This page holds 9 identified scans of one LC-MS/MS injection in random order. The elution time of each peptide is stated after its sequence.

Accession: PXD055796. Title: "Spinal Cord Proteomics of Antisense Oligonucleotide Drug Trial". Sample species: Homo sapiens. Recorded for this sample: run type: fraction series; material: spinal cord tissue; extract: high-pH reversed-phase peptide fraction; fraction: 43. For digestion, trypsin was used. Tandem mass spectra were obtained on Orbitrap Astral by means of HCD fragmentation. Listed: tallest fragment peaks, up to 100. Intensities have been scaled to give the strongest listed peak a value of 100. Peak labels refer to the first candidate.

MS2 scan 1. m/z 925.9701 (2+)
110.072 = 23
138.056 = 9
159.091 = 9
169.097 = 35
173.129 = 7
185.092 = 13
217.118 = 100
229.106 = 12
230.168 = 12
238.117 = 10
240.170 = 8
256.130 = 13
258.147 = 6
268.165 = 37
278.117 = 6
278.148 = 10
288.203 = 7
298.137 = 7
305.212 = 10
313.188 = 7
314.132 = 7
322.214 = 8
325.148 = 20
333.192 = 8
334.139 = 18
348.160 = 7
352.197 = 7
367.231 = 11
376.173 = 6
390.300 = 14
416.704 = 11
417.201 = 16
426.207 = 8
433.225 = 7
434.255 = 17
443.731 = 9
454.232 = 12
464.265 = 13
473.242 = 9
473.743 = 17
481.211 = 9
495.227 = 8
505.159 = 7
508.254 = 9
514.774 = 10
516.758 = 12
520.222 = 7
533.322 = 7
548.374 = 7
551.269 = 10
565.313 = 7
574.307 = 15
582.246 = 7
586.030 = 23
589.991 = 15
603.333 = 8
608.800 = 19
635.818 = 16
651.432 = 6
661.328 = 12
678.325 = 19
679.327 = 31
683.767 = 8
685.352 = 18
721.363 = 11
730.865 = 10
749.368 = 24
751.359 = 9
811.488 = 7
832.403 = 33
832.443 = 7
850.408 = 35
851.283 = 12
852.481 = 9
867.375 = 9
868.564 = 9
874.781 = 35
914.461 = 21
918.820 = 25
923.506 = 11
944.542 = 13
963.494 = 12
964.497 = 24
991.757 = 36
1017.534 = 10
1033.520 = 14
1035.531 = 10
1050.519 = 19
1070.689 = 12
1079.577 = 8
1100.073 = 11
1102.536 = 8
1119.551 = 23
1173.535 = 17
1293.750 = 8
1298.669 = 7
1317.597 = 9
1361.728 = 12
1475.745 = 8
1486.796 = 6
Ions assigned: y2 = 217.118 | y3 = 348.160 | b1 = 434.255 | b3 = 678.325 | b4 = 749.368 | b5 = 850.408 | b6 = 963.494 | b7 = 1050.519 | b5-H2O = 832.403 | b8-H2O = 1119.551 | a4 = 721.363 | int(SPA-H2O) = 238.117 | int(SPA) = 256.130 | int(PAV) = 268.165 | int(PAVV) = 367.231 | whole tag = 305.212
Top candidate: [TMTpro]-EEDATLSSPAVVMPT - confident
tR = 10.2 min

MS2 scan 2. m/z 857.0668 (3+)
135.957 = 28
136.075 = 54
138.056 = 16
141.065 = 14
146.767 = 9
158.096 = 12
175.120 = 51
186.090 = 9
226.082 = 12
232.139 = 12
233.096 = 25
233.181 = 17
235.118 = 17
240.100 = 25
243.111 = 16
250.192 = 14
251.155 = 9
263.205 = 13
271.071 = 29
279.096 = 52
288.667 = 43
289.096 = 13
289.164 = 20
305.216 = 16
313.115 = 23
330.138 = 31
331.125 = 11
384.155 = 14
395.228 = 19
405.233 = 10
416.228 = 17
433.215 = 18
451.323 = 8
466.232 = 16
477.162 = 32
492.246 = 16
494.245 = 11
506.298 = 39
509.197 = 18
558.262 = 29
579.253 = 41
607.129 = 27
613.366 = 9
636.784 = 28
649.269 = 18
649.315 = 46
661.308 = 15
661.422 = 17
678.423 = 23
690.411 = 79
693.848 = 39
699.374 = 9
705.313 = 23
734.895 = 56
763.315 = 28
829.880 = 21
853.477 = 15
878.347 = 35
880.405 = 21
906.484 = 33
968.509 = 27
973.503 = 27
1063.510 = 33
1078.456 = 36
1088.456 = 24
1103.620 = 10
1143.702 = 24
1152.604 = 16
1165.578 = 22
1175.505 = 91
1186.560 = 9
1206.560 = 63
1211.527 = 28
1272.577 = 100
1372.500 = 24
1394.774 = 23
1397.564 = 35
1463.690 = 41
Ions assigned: y1 = 175.120 | y5 = 649.269 | y6 = 763.315 | y7 = 878.347 | y9 = 1078.456 | y10 = 1175.505 | y11 = 1272.577 | y11 2+ = 636.784 | b4 = 690.411 | b5 = 853.477 | b6 = 968.509 | y10-H2O 2+ = 579.253 | b8-H2O = 1165.578 | int(DSQ-H2O) = 313.115 | int(SQN) = 330.138 | int(DSQ) = 331.125 | int(PPTV) = 395.228 | imm. Y = 136.075 | whole tag = 305.216
Top candidate: [TMTpro]-QSGLYDSQNPPTVN[Deamidated]NC[Carbamidomethyl]AQDR - fairly confident or [TMTpro]-QSGLYDSQNPPTVNN[Deamidated]C[Carbamidomethyl]AQDR - doubtful
Localization is not certain.
tR = 3.3 min

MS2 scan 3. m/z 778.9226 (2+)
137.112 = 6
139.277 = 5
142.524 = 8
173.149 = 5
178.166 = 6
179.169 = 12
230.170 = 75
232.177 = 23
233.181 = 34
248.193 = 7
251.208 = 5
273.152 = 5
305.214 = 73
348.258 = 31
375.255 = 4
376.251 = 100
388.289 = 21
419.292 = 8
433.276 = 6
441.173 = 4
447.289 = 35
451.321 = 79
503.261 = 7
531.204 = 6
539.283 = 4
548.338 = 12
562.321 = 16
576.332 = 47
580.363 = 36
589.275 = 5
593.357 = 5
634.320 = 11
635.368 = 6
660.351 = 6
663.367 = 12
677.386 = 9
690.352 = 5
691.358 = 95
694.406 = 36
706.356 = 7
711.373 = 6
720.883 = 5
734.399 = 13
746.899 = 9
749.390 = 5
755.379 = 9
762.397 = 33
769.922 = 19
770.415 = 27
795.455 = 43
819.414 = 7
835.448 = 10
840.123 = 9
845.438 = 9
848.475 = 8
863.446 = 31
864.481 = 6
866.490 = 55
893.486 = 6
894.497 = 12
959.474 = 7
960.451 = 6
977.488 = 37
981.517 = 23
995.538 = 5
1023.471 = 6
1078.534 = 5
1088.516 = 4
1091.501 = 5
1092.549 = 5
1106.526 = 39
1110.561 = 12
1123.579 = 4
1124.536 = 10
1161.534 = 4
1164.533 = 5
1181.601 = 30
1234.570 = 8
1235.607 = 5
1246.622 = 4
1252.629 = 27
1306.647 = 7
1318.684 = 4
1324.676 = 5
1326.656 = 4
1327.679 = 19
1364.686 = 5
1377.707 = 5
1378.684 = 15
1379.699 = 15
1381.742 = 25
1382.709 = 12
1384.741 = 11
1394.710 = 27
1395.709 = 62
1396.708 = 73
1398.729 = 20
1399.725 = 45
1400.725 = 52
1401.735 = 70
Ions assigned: y1 = 451.321 | y2 = 580.363 | y3 = 694.406 | y4 = 795.455 | y5 = 866.490 | y6 = 981.517 | y7 = 1110.561 | y8 = 1181.601 | b1 = 376.251 | b2 = 447.289 | b3 = 576.332 | b4 = 691.358 | b5 = 762.397 | b6 = 863.446 | b7 = 977.488 | b8 = 1106.526 | y3-NH3 = 677.386 | y5-H2O = 848.475 | y7-H2O = 1092.549 | b6-H2O = 845.438 | b7-H2O = 959.474 | b8-H2O = 1088.516 | a1 = 348.258 | a2 = 419.292 | a3 = 548.338 | a4 = 663.367 | a5 = 734.399 | a6 = 835.448 | a8 = 1078.534 | p-H2O 2+ = 769.922 | p-NH3 2+ = 770.415 | whole tag = 305.214
Top candidate: [TMTpro]-AAEDATNEK[TMTpro] - confident
tR = 1.7 min

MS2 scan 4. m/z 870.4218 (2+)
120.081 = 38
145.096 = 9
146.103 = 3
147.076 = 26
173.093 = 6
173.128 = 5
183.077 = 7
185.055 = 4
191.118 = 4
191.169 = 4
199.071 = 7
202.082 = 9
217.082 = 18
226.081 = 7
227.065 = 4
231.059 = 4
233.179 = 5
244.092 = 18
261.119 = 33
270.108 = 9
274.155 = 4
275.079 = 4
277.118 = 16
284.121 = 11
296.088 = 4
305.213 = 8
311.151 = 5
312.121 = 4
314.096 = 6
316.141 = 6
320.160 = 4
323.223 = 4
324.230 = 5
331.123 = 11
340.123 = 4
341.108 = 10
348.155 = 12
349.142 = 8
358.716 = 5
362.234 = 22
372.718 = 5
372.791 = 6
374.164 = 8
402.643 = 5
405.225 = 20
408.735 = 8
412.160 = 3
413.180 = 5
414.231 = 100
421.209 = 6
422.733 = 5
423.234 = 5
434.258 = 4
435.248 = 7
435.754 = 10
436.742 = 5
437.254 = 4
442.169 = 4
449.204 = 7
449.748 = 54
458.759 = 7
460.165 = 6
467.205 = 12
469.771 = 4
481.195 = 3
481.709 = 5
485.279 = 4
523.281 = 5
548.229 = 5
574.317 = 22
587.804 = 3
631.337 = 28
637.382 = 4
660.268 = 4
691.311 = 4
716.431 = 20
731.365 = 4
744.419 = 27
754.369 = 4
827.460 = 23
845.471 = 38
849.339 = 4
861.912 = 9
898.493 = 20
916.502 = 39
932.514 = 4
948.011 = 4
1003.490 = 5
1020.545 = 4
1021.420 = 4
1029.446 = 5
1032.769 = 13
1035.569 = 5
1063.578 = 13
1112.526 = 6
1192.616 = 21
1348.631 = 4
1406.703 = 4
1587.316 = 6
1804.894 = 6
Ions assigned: y1 = 147.076 | y2 = 261.119 | y5 = 548.229 | b1 = 362.234 | b3 = 574.317 | b4 = 631.337 | b5 = 744.419 | b6 = 845.471 | b7 = 916.502 | b8 = 1063.578 | b9 = 1192.616 | y2-NH3 = 244.092 | y4-NH3 = 460.165 | b6-H2O = 827.460 | b7-H2O = 898.493 | a5 = 716.431 | p-NH3 2+ = 861.912 | int(PDG) = 270.108 | int(TAF) = 320.160 | int(TDN) = 331.123 | int(AFE) = 348.155 | int(TAFE) = 449.204 | imm. F = 120.081 | whole tag = 305.213
Top candidate: [TMTpro]-GPDGLTAFEATDNQ - confident
tR = 8.5 min

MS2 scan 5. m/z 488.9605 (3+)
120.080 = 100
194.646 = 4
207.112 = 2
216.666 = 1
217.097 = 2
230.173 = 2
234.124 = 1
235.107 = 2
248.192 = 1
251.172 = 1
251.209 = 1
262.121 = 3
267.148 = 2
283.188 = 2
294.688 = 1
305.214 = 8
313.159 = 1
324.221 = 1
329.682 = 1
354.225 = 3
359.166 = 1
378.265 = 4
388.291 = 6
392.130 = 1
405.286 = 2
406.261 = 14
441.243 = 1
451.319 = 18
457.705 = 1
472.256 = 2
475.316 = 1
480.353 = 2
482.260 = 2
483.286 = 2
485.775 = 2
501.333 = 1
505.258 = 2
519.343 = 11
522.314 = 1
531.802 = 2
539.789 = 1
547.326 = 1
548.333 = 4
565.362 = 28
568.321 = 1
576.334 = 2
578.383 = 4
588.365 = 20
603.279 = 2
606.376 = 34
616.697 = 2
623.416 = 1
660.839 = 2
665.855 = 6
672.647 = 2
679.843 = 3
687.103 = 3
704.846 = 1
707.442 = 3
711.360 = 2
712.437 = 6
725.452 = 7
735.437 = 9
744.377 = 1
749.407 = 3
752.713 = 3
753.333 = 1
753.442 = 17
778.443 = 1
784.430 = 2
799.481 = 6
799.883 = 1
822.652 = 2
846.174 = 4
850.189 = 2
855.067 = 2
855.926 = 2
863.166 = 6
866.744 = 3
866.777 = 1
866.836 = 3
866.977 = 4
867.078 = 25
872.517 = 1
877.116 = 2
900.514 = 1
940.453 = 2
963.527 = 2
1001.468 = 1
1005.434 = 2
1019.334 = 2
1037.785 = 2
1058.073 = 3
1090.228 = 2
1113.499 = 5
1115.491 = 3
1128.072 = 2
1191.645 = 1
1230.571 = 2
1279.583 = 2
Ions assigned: y1 = 451.319 | y2 = 565.362 | y2 2+ = 283.188 | y3 = 712.437 | b1 = 406.261 | b2 = 519.343 | b3 = 606.376 | b4 = 753.442 | b5 = 900.514 | y2-NH3 = 548.333 | b2-H2O = 501.333 | b3-H2O = 588.365 | b4-H2O = 735.437 | a1 = 378.265 | a3 = 578.383 | a4 = 725.452 | a5 = 872.517 | p-NH3 3+ = 483.286 | int(SF-CO) = 207.112 | int(SF-H2O) = 217.097 | int(SF) = 235.107 | imm. F = 120.080 | whole tag = 305.214
Top candidate: [TMTpro]-TLSFFNK[TMTpro] - confident
tR = 9.6 min

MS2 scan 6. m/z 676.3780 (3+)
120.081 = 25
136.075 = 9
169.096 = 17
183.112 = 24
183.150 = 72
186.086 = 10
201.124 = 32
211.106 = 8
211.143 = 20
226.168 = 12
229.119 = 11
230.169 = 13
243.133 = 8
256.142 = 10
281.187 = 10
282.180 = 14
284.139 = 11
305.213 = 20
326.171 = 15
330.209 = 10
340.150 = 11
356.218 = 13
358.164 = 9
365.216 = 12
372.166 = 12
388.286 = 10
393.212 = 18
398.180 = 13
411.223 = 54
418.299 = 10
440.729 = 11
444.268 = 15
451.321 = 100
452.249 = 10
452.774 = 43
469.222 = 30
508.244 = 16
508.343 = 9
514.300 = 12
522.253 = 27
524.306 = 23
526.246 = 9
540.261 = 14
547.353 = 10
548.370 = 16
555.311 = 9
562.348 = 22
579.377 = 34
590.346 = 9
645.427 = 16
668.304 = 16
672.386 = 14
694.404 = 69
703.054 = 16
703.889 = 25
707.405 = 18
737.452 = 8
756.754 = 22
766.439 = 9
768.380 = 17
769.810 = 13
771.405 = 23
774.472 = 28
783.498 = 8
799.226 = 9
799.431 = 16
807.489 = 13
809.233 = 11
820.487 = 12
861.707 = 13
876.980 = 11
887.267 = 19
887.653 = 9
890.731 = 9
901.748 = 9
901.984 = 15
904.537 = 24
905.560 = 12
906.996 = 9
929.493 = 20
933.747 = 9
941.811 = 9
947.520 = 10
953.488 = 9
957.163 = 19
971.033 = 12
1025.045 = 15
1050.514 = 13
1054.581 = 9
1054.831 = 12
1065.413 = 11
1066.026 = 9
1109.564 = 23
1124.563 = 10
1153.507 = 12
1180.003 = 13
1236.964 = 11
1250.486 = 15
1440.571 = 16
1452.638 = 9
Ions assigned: y1 = 451.321 | y1 2+ = 226.168 | y2 = 579.377 | y3 = 694.404 | y4 = 807.489 | y5 = 904.537 | y5 2+ = 452.774 | b2 = 229.119 | b3 = 358.164 | b5 = 526.246 | b7 = 768.380 | y2-NH3 = 562.348 | y5-NH3 2+ = 444.268 | b2-H2O = 211.106 | b3-H2O = 340.150 | b5-H2O = 508.244 | a2 = 201.124 | int(PAL) = 282.180 | int(VEP) = 326.171 | int(LEL) = 356.218 | int(EPAL) = 411.223 | int(PALEL) = 524.306 | whole tag = 305.213
Top candidate: EVEPALELLEPIDQK[TMTpro] - confident
tR = 13.1 min

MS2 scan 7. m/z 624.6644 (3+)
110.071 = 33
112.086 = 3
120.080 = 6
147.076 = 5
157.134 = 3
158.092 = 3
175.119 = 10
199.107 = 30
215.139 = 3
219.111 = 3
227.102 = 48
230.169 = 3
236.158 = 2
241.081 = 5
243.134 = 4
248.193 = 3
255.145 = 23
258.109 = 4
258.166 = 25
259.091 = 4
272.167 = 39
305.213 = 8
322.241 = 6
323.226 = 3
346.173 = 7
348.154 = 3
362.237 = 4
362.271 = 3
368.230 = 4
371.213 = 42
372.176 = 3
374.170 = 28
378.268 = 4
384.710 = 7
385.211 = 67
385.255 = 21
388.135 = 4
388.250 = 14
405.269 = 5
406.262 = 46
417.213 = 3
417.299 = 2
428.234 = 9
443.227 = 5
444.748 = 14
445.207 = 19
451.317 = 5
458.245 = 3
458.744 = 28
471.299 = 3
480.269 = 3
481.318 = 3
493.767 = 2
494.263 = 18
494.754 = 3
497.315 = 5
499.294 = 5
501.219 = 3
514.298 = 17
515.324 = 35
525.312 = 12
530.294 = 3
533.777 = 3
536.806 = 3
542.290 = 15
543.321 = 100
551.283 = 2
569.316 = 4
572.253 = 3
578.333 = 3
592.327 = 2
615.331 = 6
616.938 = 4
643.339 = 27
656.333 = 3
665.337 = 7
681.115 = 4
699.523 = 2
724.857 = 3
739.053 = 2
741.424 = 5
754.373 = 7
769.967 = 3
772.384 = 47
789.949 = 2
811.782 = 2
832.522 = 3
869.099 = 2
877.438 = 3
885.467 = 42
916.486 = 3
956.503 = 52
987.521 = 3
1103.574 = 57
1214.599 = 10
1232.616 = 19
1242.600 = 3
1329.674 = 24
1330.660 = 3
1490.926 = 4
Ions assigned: y1 = 175.119 | y3 = 385.255 | y4 = 514.298 | y5 = 643.339 | y6 = 772.384 | y7 = 885.467 | y8 = 956.503 | y9 = 1103.574 | y10 = 1232.616 | y11 = 1329.674 | y11 2+ = 665.337 | b1 = 406.262 | b2 = 543.321 | b4 2+ = 385.211 | b5 = 916.486 | b5 2+ = 458.744 | b6 = 987.521 | b6 2+ = 494.263 | b8 2+ = 615.331 | y1-NH3 = 158.092 | y2-NH3 = 255.145 | y3-NH3 = 368.230 | y6-H2O = 754.373 | y10-H2O = 1214.599 | y11-H2O 2+ = 656.333 | y12-H2O 2+ = 724.857 | b2-H2O = 525.312 | a1 = 378.268 | a2 = 515.324 | int(PE-CO) = 199.107 | int(IE-CO) = 215.139 | int(FA) = 219.111 | int(PE) = 227.102 | int(EE-H2O) = 241.081 | int(IE) = 243.134 | int(EE) = 259.091 | int(EFA) = 348.154 | int(IEE) = 372.176 | int(PEF) = 374.170 | int(EEE) = 388.135 | int(PEFA) = 445.207 | int(IEEE) = 501.219 | imm. H = 110.071 | imm. R-NH3 = 112.086 | imm. F = 120.080 | whole tag = 305.213
Top candidate: [TMTpro]-THPEFAIEEELPR - confident
tR = 6.7 min

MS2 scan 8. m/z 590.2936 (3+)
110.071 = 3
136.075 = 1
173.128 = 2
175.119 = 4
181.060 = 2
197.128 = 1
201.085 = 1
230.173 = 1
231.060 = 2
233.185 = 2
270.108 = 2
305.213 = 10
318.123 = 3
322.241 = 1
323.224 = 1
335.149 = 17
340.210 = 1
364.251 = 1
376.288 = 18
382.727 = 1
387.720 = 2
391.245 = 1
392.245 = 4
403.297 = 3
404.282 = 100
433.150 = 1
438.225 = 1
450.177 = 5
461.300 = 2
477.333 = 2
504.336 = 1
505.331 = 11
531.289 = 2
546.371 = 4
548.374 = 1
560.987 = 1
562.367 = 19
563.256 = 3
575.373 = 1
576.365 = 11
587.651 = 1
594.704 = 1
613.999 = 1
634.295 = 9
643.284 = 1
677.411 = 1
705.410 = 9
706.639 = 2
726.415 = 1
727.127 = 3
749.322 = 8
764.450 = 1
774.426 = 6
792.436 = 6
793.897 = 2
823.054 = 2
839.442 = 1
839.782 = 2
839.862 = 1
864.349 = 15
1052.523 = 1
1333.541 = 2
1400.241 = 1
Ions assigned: y1 = 175.119 | y2 = 335.149 | y3 = 450.177 | y4 = 563.256 | y5 = 634.295 | y6 = 749.322 | y7 = 864.349 | b1 = 392.245 | b2 = 505.331 | b3 = 576.365 | b4 = 705.410 | b5 = 792.436 | y2-NH3 = 318.123 | y3-NH3 = 433.150 | b5-H2O = 774.426 | a1 = 364.251 | a2 = 477.333 | a3 = 548.374 | a4 = 677.411 | a5 = 764.450 | whole tag = 305.213
Top candidate: [TMTpro]-SLAESIDDALN[Deamidated]C[Carbamidomethyl]R - confident
tR = 9.6 min

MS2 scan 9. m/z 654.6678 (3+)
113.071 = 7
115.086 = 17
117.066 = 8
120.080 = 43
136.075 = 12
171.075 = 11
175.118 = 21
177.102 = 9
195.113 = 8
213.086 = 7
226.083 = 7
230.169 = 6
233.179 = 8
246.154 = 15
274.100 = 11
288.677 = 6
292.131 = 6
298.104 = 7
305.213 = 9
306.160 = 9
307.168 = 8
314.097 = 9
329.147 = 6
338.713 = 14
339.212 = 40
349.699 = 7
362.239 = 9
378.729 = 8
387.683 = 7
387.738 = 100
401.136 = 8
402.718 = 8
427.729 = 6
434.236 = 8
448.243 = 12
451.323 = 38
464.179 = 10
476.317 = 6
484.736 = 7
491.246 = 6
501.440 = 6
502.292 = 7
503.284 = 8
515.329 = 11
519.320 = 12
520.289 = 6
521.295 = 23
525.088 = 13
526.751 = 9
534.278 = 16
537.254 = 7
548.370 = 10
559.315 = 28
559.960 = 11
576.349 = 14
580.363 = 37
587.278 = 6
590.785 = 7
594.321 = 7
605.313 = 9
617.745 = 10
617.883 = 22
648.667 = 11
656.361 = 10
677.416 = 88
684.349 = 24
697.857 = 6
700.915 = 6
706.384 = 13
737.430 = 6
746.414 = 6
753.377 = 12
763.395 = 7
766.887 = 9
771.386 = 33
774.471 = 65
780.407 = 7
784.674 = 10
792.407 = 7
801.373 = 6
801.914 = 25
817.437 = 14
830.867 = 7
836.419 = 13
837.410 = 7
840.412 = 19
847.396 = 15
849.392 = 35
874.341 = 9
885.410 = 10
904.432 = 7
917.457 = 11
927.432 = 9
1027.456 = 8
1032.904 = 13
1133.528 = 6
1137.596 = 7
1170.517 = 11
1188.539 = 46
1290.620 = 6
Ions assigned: y1 = 451.323 | y2 = 580.363 | y3 = 677.416 | y3 2+ = 339.212 | y4 = 774.471 | y4 2+ = 387.738 | b2 = 521.295 | b3 = 684.349 | b4 = 771.386 | b8 = 1188.539 | y4-H2O 2+ = 378.729 | b2-H2O = 503.284 | b4-H2O = 753.377 | b5-H2O = 840.412 | b6-H2O = 927.432 | b8-H2O = 1170.517 | a3 = 656.361 | p-H2O 3+ = 648.667 | int(PP) = 195.113 | int(DP) = 213.086 | imm. Y = 136.075 | whole tag = 305.213
Top candidate: [TMTpro]-ESYSSSQDPPEK[TMTpro] - confident
tR = 2.1 min